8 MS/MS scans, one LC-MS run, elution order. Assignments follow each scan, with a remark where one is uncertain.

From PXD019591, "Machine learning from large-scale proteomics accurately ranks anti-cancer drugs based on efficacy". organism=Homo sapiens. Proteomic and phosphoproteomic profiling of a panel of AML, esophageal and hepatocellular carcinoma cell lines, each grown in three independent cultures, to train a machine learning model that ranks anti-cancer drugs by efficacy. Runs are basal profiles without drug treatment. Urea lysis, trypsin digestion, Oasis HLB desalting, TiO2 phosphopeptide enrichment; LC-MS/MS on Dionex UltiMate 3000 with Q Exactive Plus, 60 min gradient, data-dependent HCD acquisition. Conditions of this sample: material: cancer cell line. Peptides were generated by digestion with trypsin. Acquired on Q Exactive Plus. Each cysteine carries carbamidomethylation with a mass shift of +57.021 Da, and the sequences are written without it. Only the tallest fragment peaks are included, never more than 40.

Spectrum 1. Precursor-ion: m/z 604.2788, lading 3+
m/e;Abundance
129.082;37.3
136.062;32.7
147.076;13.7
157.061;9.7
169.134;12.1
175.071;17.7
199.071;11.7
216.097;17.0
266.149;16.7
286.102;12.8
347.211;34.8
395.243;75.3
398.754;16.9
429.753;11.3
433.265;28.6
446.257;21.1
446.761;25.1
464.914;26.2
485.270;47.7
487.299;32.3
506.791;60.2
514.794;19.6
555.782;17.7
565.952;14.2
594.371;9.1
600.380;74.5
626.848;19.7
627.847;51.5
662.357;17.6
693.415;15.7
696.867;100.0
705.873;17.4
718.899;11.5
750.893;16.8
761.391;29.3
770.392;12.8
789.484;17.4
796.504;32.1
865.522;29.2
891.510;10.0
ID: SSESS[Phospho]PQHPTPPARPR, 45%; or SSES[Phospho]SPQHPTPPARPR, 15%; or SS[Phospho]ESSPQHPTPPARPR, 5%; or S[Phospho]SESSPQHPTPPARPR, 5%
Positional isomers that this scan does not fully resolve.
Observed mass: 1809.815 Da
Assignments under the best match:
- y(6), 693.415
- y(6)^2+, 347.211
- y(8), 891.510
- y(8)^2+, 446.257
- y(9)^2+, 514.794
- b(2), 175.071
- b(2)-H2O, 157.061
- b(3)-H2O, 286.102
- a(2), 147.076

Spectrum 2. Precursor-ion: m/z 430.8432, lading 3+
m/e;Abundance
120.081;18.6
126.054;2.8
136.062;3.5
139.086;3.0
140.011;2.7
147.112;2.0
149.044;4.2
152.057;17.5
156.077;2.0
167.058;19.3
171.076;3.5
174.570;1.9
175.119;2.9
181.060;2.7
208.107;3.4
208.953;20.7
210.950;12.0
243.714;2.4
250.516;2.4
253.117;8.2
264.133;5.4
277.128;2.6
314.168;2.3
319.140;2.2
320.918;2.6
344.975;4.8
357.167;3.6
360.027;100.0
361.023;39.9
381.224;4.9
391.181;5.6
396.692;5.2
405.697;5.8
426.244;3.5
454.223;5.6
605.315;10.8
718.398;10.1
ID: ESS[Phospho]PPHSVHSF, 50%; or ES[Phospho]SPPHSVHSF, 15%
Positional isomers that this scan does not fully resolve.
Observed mass: 1289.508 Da
Assignments under the best match:
- y(2), 253.117
- y(6)^2+, 357.167
- y(7)^2+, 405.697
- y(8)^2+, 454.223
- y(7)-H2O^2+, 396.692
- F immonium, 120.081

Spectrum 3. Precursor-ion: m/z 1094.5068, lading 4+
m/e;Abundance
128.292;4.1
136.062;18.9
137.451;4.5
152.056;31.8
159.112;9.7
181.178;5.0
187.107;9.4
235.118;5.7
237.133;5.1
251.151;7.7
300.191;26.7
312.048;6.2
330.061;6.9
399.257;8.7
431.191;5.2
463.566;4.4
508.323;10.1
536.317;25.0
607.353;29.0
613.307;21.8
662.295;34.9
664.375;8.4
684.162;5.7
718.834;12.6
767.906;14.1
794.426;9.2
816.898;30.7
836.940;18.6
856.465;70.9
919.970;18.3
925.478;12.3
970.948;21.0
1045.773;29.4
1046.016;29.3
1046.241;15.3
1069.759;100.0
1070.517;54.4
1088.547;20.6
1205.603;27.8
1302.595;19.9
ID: SVLVHAGSQGQSSALLHPS[Phospho]PTNQQAS[Phospho]PVIHYS[Phospho]PTNQQLR, 60%; or SVLVHAGSQGQSSALLHPS[Phospho]PT[Phospho]NQQASPVIHYS[Phospho]PTNQQLR, 5%
Positional isomers that this scan does not fully resolve.
Observed mass: 4373.998 Da
Assignments under the best match:
- y(7), 856.465
- y(10)^2+, 662.295
- y(11)^2+, 718.834
- y(13)^2+, 816.898
- b(2), 187.107
- b(3), 300.191
- b(4), 399.257
- b(5), 536.317
- b(6), 607.353
- b(7), 664.375
- b(17)^2+, 836.940
- y(8)-H3PO4, 925.478
- y(9)-H3PO4, 1088.547
- y(10)-H3PO4^2+, 613.307
- y(13)-H3PO4^2+, 767.906
- b(19)-H3PO4^2+, 919.970
- a(2), 159.112
- a(5), 508.323
- internal HP, 235.118
- internal VH, 237.133
- internal LH, 251.151

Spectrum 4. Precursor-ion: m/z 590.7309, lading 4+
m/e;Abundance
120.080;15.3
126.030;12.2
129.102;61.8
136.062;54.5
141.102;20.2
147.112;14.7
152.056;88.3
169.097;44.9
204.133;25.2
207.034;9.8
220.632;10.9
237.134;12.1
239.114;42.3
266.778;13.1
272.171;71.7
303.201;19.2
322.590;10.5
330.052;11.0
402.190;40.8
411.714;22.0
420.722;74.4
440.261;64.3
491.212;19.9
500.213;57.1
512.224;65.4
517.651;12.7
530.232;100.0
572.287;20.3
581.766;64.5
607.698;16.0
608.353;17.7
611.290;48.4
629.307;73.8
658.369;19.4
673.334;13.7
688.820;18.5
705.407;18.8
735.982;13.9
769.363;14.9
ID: HTFSGVAS[Phospho]VES[Phospho]S[Phospho]SGEAFHVGK, 35%; or HTFSGVAS[Phospho]VES[Phospho]SS[Phospho]GEAFHVGK, 25%; or HTFSGVAS[Phospho]VESS[Phospho]S[Phospho]GEAFHVGK, 15%; or HTFSGVASVES[Phospho]S[Phospho]S[Phospho]GEAFHVGK, 5%
Positional isomers that this scan does not fully resolve.
Observed mass: 2358.894 Da
Assignments under the best match:
- y(1), 147.112
- y(2), 204.133
- y(3), 303.201
- y(4), 440.261
- y(4)^2+, 220.632
- y(6), 658.369
- b(2), 239.114
- b(5), 530.232
- b(6), 629.307
- y(1)-H2O, 129.102
- b(5)-H2O, 512.224
- b(6)-H2O, 611.290
- b(8)-H3PO4, 769.363
- F immonium, 120.080

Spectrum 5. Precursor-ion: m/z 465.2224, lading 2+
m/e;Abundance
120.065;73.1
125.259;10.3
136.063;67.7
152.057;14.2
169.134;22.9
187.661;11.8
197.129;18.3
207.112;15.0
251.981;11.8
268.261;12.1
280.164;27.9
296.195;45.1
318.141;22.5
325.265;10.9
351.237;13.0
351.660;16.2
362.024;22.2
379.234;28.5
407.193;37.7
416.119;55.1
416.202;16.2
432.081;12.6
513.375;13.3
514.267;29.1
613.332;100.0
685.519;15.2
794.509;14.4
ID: unknown
Observed mass: 928.430 Da

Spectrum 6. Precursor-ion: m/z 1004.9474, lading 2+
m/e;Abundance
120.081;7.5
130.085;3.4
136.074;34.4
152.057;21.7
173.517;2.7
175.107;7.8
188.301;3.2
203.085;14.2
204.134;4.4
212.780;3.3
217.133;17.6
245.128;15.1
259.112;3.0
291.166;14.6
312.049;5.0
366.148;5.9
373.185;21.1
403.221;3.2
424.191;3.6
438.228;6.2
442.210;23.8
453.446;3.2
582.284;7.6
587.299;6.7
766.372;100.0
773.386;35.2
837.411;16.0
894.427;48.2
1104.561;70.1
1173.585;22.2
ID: MAYPFQS[Phospho]PLGAPSGSFSGK, 99%
Modified residues: phosphorylation on S7
Share of listed intensity explained: 85%
Observed mass: 2007.880 Da
Peptide ends: one end was not made by the enzyme
Assignments:
- y(2), 204.134
- y(3), 291.166
- y(4), 438.228
- y(6), 582.284
- y(8), 766.372
- y(9), 837.411
- y(10), 894.427
- y(12), 1104.561
- b(2), 203.085
- b(3), 366.148
- y(1)-NH3, 130.085
- y(13)-H3PO4, 1173.585
- y(13)-H3PO4^2+, 587.299
- y(16)-H3PO4^2+, 773.386
- internal PF-CO, 217.133
- internal PF, 245.128
- internal PFQ, 373.185
- F immonium, 120.081
- Y immonium, 136.074

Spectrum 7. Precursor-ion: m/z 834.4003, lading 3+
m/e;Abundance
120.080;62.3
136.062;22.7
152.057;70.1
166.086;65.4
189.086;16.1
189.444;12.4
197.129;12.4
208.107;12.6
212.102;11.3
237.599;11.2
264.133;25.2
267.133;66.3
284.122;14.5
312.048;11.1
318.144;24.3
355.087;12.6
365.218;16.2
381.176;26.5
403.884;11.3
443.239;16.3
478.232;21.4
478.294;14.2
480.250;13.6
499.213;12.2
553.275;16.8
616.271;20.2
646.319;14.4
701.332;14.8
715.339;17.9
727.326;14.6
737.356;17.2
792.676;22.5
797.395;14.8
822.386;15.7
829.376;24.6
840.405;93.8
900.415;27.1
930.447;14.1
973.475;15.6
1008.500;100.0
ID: ILDPNTGEPAPVLSS[Phospho]PPPADVSTF, 45%; or ILDPNTGEPAPVLS[Phospho]SPPPADVSTF, 10%
Positional isomers that this scan does not fully resolve.
Observed mass: 2500.179 Da
Assignments under the best match:
- y(1), 166.086
- y(2), 267.133
- y(9), 930.447
- b(8), 840.405
- b(10), 1008.500
- b(8)-H2O, 822.386
- internal ST, 189.086
- internal PV, 197.129
- internal PN, 212.102
- internal GEP, 284.122
- internal PAPV, 365.218
- internal PPAD, 381.176
- internal PPPAD, 478.232
- internal PNTGE, 499.213
- F immonium, 120.080

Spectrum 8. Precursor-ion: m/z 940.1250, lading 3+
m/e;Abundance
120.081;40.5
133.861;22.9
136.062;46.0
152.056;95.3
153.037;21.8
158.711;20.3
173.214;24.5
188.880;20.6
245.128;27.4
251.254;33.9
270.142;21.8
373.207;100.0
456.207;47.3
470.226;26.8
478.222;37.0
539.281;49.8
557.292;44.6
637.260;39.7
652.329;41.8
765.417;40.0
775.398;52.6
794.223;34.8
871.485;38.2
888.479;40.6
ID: TGEPAPVLSSPPPADVS[Phospho]TFLAFPSPEK, 45%; or TGEPAPVLSS[Phospho]PPPADVSTFLAFPSPEK, 35%; or TGEPAPVLSSPPPADVST[Phospho]FLAFPSPEK, 5%
Positional isomers that this scan does not fully resolve.
Observed mass: 2817.353 Da
Assignments under the best match:
- y(3), 373.207
- y(5), 557.292
- y(7), 775.398
- y(8), 888.479
- b(5), 456.207
- b(7), 652.329
- b(8), 765.417
- y(5)-H2O, 539.281
- y(5)-H2O^2+, 270.142
- internal FP, 245.128
- F immonium, 120.081